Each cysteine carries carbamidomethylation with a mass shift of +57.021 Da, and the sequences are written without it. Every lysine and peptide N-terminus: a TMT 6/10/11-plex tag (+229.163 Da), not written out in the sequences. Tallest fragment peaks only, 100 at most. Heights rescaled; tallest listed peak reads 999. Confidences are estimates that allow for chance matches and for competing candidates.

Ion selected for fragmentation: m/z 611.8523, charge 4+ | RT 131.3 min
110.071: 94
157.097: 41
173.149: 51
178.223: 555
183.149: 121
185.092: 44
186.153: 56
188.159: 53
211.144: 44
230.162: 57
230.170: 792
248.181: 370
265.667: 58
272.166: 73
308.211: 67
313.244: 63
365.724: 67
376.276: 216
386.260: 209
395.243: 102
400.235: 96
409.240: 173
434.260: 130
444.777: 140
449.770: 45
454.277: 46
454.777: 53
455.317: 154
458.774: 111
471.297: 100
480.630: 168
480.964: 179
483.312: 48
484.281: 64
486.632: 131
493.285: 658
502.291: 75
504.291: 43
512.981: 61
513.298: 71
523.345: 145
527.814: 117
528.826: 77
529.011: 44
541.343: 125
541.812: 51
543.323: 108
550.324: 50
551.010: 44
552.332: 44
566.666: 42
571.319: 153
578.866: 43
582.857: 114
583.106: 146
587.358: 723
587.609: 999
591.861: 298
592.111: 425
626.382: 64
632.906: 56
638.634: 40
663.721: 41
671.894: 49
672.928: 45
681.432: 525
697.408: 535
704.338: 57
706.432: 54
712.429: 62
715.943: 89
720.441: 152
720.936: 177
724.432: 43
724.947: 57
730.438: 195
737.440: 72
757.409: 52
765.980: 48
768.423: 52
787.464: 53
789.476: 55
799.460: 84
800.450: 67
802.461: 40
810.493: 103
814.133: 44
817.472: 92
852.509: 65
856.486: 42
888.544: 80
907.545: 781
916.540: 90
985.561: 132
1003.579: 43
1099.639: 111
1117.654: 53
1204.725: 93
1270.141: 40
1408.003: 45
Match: RGSISSVS(+79.97)PKPLSSFK
Est. probability: 99%
PTMs: phosphorylation on S8; Molecular formula: C98[13C]12H186N24[15N]3O32P; Theoretical neutral mass: 2443.3808 Da; Precursor mass error: -0.3 ppm; Matched intensity: 54%; Bond coverage: 11 of 15; Species: Mus musculus; Observed mass: 2443.380 Da
Identified fragments: {"prec-H3PO4 4+ 13C": 587.609, "intact tag": 230.170, "y6": 907.545, "prec-H3PO4 4+": 587.358, "b8-H3PO4 2+": 493.285, "y4": 697.408, "y8 2+": 681.432, "y1": 376.276, "b5": 730.438, "b10-H3PO4 2+ 13C": 720.936, "b6 2+": 409.240, "b10-H3PO4 2+": 720.441, "y2": 523.345, "b8-H3PO4": 985.561, "b7 2+": 458.774, "y5": 810.493, "b6-H2O 2+": 400.235, "b6": 817.472, "b7": 916.540, "y9-H3PO4 2+": 715.943, "b6-H2O": 799.460, "a7": 888.544, "b6-NH3": 800.450, "b5 2+": 365.724, "y12-H3PO4 2+": 852.509, "b4-NH3": 626.382, "b5-H2O": 712.429, "b3 2+": 265.667, "y7 2+": 632.906, "a6": 789.476, "b9-H3PO4 2+": 541.812, "y6 2+": 454.277, "b7-H2O 2+": 449.770}

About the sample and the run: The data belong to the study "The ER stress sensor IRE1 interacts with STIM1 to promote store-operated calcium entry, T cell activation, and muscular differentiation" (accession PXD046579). The material is from Mus musculus. Sample conditions: strain: mouse embryonic fibroblasts; material: cells; medium: 25 mM glucose medium; extract: Fe-NTA phosphopeptide enrichment; mixed genotypes: IRE1 knockout and IRE1 knockout with IRE1-HA re-expression. Enzymatic digestion was performed using trypsin. Instrument: Orbitrap Fusion Lumos; fragmentation: HCD.